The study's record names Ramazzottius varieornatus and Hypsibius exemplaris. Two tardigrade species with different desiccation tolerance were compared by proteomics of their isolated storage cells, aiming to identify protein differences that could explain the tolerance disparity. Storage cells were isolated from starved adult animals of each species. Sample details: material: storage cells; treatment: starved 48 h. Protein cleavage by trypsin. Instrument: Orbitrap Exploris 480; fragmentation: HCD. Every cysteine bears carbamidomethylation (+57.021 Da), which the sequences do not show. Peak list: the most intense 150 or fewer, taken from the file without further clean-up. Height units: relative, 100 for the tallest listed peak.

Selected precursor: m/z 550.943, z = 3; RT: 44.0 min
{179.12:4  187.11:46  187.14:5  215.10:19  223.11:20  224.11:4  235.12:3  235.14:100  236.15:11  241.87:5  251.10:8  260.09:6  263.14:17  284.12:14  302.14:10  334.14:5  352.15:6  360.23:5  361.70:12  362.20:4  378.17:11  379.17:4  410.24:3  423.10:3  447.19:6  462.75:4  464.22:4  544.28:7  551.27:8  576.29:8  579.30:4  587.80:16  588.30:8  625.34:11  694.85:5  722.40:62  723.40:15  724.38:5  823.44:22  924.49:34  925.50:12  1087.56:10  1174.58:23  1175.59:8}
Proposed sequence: YVDVSYTTPHQNVK, probability 0.99
Molecular formula: C74H111N19O24
Calculated monoisotopic mass: 1649.8049 Da
Share of listed intensity explained: 91%
Protein match: Vitellogenin (RvY_01073-1, A0A1D1UL42)
Observed mass: 1649.807 Da
Specificity: one end was not made by the enzyme
Fragment matches: 235.14 a2; 722.40 y6; 187.11 VS internal; 924.49 y8; 1174.58 y10; 823.44 y7; 223.11 SY-CO internal; 215.10 VD internal; 263.14 b2; 587.80 y10^2; 723.40 y6 isotope; 284.12 DVS-H2O internal; 925.50 y8 isotope; 361.70 y6^2; 378.17 b3; 625.34 y5; 236.15 a2 isotope; 302.14 DVS internal; 1087.56 y9; 251.10 SY internal; 1175.59 y10 isotope; 588.30 y10^2 isotope; 576.29 PHQNV internal; 544.28 y9^2; 352.15 SYT internal; 360.23 y3; 334.14 SYT-H2O internal; 694.85 y12^2; 462.75 y8^2; 224.11 SY-CO internal isotope; 379.17 b3 isotope; 235.12 PH internal